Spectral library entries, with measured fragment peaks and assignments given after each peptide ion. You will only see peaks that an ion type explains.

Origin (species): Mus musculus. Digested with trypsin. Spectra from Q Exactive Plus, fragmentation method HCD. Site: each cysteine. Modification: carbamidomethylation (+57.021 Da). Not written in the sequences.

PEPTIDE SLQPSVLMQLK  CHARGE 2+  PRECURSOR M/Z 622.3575
86.10;0.325 (imm(L/I))
101.07;0.879 (imm(Q))
129.10;0.061 (y(1)-H2O)
130.09;0.049 (y(1)-NH3)
147.11;0.124 (y(1))
173.13;1.000 (a(2))
201.12;0.402 (b(2))
260.20;0.051 (y(2))
266.15;0.035 (int. PSV-H2O)
284.16;0.046 (int. PSV)
329.18;0.110 (b(3))
370.24;0.030 (y(3)-H2O)
373.19;0.035 (int. LMQ)
388.25;0.053 (y(3))
397.24;0.045 (int. PSVL)
513.29;0.048 (y(9)-H2O^2+)
519.29;0.210 (y(4))
632.38;0.246 (y(5))
656.34;0.064 (int. PSVLMQ)
731.45;0.034 (y(6))
818.49;0.093 (y(7))
897.51;0.039 (y(8)-H2O)
915.53;0.882 (y(8))
1026.56;0.056 (y(9)-NH3)
ID confidence: 99%

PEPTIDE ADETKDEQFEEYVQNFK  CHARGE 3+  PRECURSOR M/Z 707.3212
147.11;0.248 (y(1))
159.08;0.299 (a(2))
187.07;0.637 (b(2))
294.18;0.339 (y(2))
316.11;0.163 (b(3))
373.13;0.124 (int. DEQ)
391.20;0.238 (y(3)-NH3)
406.16;0.117 (int. FEE)
408.22;0.680 (y(3))
417.16;0.113 (b(4))
474.22;0.109 (int. DETK)
501.23;0.173 (int. KDEQ)
518.27;0.307 (y(4)-H2O)
519.26;0.668 (y(4)-NH3)
536.28;0.886 (y(4))
635.35;0.948 (y(5))
660.28;0.166 (b(6))
771.31;0.118 (b(7)-H2O)
789.32;0.257 (b(7))
798.41;1.000 (y(6))
899.37;0.204 (b(8)-H2O)
909.44;0.176 (y(7)-H2O)
917.38;0.715 (b(8))
927.45;0.919 (y(7))
1038.48;0.057 (y(8)-H2O)
1039.48;0.161 (y(8)-NH3)
1046.44;0.074 (b(9)-H2O)
1056.50;0.520 (y(8))
1064.46;0.171 (b(9))
1175.49;0.056 (b(10)-H2O)
1193.49;0.062 (b(10))
1203.57;0.198 (y(9))
1322.55;0.126 (b(11))
1575.69;0.052 (y(12))
ID confidence: 99%

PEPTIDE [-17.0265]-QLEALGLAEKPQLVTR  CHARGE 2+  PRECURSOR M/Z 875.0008
175.12;0.264 (y(1))
197.13;0.062 (a(2))
201.09;0.311 (int. EA)
225.12;0.074 (b(2))
354.16;0.614 (b(3))
375.24;0.076 (y(3))
425.20;0.810 (b(4))
520.27;0.071 (b(5)-H2O)
538.28;0.302 (b(5))
595.30;0.532 (b(6))
713.43;1.000 (y(6))
841.52;0.223 (y(7))
970.58;0.457 (y(8))
1041.60;0.494 (y(9))
1154.69;0.089 (y(10))
1211.71;0.822 (y(11))
1324.80;0.076 (y(12))
ID confidence: 99%

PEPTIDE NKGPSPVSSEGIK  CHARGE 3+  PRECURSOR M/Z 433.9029
101.11;0.069 (imm(K))
102.06;0.169 (imm(E))
129.10;0.600 (y(1)-H2O)
130.09;0.278 (y(1)-NH3)
147.11;0.484 (y(1))
159.11;0.122 (y(3)^2+)
226.12;0.107 (b(2)-NH3)
243.15;0.029 (b(2))
260.20;0.062 (y(2))
274.10;0.067 (int. SEG)
282.15;0.072 (b(6)-H2O^2+)
291.16;0.074 (b(6)^2+)
300.16;0.054 (b(3))
317.22;0.174 (y(3))
361.13;0.118 (int. SSEG)
370.21;0.061 (int. KGPS)
380.19;0.154 (b(4)-NH3)
446.27;0.070 (y(4))
466.24;0.422 (b(5)-H2O)
467.23;0.110 (b(5)-NH3)
484.25;0.615 (b(5))
533.29;0.128 (y(5))
620.32;1.000 (y(6))
719.40;0.247 (y(7))
816.44;0.068 (y(8))
ID confidence: 99%

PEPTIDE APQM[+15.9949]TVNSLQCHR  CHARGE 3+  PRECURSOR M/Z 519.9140
110.07;0.347 (imm(H))
112.09;0.107 (imm(R-NH3))
141.10;0.206 (a(2))
158.09;0.139 (y(1)-NH3)
169.10;0.119 (b(2))
175.12;0.769 (y(1))
472.21;0.517 (y(3))
600.27;1.000 (y(4))
713.35;0.102 (y(5))
800.39;0.180 (y(6))
914.41;0.172 (y(7))
ID confidence: 99%